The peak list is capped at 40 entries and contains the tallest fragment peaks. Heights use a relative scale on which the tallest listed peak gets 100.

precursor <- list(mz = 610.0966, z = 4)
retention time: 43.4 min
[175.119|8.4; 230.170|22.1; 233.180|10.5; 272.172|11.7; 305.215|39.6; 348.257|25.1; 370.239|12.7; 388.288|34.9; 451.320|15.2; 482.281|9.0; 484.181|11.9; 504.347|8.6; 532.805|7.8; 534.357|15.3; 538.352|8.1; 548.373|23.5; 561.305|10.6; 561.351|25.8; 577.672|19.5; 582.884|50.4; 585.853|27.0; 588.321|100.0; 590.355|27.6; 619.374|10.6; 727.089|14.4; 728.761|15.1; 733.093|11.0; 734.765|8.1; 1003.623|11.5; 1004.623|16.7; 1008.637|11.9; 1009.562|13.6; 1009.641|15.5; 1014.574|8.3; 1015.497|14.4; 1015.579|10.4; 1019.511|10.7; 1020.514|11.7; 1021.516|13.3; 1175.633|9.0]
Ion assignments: 451.320 -> y1 +K[+304.2071], 538.352 -> y2 +S, 534.357 -> y4++ +PK[+304.2071], 582.884 -> y5++ +P, 619.374 -> b3 +[+304.2071]-TVN, 482.281 -> b6++ +STR, 1175.633 -> b8-H3PO4, 588.321 -> b8-H3PO4++, 305.215 -> whole tag
Proposed peptide: [+304.2071]-TVNSTRET[+79.9663]PPK[+304.2071]SK[+304.2071]
Confidence in the match: probable, 95%
Modifications: a TMTpro tag on the N-terminus, phosphorylation on T8, a TMTpro tag on K11 and a TMTpro tag on K13
Formula: C84[13C]21H181N22[15N]6O34P
Precursor mass error: +0.6 ppm
Bond coverage: 6 of 12
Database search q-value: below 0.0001
Neutral mass: 2436.357 Da
Residues the ladder does not order: T1-N3, S4-R6, E7-T8, P10-K11

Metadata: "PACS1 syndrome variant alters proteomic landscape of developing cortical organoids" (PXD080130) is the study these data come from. Species: Homo sapiens. Sample details: material: cortical organoids. The protease used was trypsin. Precursors were fragmented using HCD; instrument: Orbitrap Fusion Lumos.